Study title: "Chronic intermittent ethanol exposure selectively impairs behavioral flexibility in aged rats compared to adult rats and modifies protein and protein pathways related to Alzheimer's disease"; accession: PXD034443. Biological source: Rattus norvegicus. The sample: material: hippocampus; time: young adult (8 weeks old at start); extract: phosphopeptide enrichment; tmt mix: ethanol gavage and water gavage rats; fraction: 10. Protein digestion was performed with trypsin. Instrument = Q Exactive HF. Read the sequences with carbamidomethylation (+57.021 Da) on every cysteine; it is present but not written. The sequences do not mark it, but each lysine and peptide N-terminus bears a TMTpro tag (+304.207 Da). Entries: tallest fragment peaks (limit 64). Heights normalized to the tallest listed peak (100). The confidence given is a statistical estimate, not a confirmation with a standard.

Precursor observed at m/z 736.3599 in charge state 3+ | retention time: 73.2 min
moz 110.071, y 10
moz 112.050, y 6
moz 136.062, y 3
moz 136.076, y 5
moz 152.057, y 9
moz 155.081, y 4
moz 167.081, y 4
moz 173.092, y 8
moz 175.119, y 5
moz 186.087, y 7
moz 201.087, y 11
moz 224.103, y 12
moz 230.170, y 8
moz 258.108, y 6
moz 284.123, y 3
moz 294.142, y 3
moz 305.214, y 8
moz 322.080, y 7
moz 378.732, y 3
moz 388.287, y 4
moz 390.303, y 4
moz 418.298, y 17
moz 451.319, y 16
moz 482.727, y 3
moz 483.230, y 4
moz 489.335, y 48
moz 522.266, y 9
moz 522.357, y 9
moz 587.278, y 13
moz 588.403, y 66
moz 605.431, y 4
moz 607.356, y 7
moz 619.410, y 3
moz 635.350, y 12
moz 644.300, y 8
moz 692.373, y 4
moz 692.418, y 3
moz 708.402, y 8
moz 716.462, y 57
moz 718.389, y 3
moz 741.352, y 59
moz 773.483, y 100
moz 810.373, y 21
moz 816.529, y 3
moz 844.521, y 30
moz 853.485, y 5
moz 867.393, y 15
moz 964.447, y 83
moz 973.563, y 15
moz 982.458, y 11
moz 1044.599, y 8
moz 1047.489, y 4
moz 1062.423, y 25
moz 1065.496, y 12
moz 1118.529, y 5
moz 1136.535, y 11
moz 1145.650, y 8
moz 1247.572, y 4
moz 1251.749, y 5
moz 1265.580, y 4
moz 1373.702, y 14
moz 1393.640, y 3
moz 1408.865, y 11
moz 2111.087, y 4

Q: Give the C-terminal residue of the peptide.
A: Residue: aspartate (D).

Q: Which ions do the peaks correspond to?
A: {"y5": 587.278, "y5(2+)": 294.142, "y6": 644.300, "y7": 741.352, "y10": 1062.423, "b1": 418.298, "b2": 489.335, "b3": 588.403, "b4": 716.462, "b5": 773.483, "b6": 844.521, "b7": 973.563, "b8": 1044.599, "b9": 1145.650, "y8-H3PO4": 810.373, "y9-H3PO4": 867.393, "y10-H3PO4": 964.447, "y10-H3PO4(2+)": 482.727, "y11-H3PO4": 1065.496, "y12-H3PO4": 1136.535, "y13-H3PO4": 1265.580, "y15-H3PO4": 1393.640, "a1": 390.303, "a6": 816.529, "internal PG": 155.081, "internal AT": 173.092, "internal QG": 186.087, "internal AE": 201.087, "internal GAE": 258.108, "internal PGS[+79.9663]": 322.080, "intact tag": 305.214, "y10-H3PO4(2+) M+1": 483.230}

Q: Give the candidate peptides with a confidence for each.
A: IAVQGAEATPGS[+79.9663]PGPARED
Estimated probability: 99%
Competing matches: n/a

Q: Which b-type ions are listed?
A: b1, b2, b3, b4, b5, b6, b7, b8 and b9.

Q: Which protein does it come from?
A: non-specific serine/threonine protein kinase (Mast3, A0A8I6A5R8), residues 1312 to 1330.